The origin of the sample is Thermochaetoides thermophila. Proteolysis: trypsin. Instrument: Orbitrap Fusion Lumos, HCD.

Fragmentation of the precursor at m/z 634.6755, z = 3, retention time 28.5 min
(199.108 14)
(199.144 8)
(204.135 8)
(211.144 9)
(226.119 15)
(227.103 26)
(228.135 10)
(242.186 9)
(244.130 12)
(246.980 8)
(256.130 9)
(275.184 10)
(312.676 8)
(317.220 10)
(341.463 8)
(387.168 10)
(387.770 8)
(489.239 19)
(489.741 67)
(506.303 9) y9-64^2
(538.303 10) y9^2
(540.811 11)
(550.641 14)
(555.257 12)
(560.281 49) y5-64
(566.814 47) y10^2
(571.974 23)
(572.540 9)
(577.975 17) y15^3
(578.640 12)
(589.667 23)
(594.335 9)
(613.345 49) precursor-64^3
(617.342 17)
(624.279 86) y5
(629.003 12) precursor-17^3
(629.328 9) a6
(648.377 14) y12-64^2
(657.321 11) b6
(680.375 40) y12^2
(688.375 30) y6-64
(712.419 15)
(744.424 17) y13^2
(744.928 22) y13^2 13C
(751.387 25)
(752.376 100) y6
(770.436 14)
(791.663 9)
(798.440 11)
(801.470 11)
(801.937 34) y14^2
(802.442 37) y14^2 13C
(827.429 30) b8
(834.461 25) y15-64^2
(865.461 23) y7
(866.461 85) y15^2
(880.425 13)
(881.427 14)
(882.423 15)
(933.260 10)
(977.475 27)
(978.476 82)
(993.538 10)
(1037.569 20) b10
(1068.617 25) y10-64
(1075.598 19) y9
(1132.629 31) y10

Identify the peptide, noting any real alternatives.
AVEDKNIGPLIKTSM[Oxidation]NR (99%)